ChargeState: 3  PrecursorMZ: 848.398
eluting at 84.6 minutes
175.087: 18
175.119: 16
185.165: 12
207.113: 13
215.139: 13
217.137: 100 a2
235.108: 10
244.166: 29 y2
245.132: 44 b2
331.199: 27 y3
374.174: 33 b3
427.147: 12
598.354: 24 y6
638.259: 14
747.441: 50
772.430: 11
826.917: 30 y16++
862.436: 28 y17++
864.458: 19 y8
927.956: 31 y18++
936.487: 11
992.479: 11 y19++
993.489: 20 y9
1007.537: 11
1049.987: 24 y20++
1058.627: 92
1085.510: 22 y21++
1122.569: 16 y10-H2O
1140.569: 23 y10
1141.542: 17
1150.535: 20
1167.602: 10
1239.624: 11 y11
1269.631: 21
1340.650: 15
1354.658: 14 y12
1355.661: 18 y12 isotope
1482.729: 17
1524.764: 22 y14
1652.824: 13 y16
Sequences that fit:
1. MLEADEMAGAGLDVFEHEPAVSPK (99%)
Molecular formula: C110H171N27O38S2
Bond coverage: 16 of 23
Observed mass: 2542.172 Da

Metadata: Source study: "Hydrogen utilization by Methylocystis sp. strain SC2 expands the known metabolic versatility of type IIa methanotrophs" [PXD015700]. The sample material stems from Methylocystis hydrogenophila. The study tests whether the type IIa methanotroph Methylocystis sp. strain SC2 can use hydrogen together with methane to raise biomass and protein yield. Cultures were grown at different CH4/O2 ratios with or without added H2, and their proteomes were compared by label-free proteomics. Experimental condition: strain: SC2; material: cells. Digestion protease: trypsin. Spectra were acquired on Q Exactive.